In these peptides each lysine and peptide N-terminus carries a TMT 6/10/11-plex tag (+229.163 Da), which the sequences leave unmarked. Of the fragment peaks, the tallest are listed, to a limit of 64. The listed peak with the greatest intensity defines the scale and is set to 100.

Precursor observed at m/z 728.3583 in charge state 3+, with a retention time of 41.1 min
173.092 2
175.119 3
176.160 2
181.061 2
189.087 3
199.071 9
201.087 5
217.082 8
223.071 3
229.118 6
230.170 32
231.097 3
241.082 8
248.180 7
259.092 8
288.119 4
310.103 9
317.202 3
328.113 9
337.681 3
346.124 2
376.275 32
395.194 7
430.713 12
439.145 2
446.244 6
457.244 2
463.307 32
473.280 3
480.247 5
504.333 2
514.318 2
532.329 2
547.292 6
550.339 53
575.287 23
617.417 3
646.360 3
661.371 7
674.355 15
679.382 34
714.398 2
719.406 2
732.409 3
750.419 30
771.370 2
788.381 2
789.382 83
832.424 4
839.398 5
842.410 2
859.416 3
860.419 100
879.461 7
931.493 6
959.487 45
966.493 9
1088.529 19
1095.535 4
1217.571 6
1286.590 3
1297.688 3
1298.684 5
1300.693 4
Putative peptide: SEEVDAVEESEAESSK (high)
Mods: only the fixed ones
Chemical formula: C84[13C]8H149N19[15N]2O39
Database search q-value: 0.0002
Neutral mass: 2182.053 Da
Annotation: 376.28 [y1 +K] | 463.31 [y2 +S] | 550.34 [y3 +S] | 679.38 [y4 +E] | 750.42 [y5 +A] | 879.46 [y6 +E] | 966.49 [y7 +S] | 1095.54 [y8 +E] | 317.20 [b1 +S] | 446.24 [b2 +E] | 575.29 [b3 +E] | 674.36 [b4 +V] | 789.38 [b5 +D] | 860.42 [b6 +A] | 959.49 [b7 +V] | 1088.53 [b8 +E] | 1217.57 [b9 +E] | 532.33 [y3-18] | 661.37 [y4-18] | 732.41 [y5-18] | 771.37 [b5-18] | 842.41 [b6-18] | 1286.59 [b10-18] | 547.29 [a3] | 646.36 [a4] | 832.42 [a6] | 931.49 [a7] | 173.09 [int EA-28] | 189.09 [int ES-28] | 199.07 [int ES-18] | 201.09 [int EA] | 217.08 [int ES] | 229.12 [int EV] | 231.10 [int EE-28] | 241.08 [int EE-18] | 259.09 [int EE] | 288.12 [int SEA] | 328.11 [int EES-18] | 346.12 [int EES] | 230.17 [tag ion]

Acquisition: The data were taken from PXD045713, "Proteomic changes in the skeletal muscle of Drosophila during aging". The analysed material came from Drosophila melanogaster. Conditions of this sample: run type: fraction series; strain: w1118; material: thorax (skeletal muscle), male; mixed conditions: age 1 week and 8 weeks; fraction: 9. The protein sample was treated with trypsin for digestion. The fragmentation method was HCD, and the measurements were made on Orbitrap Fusion.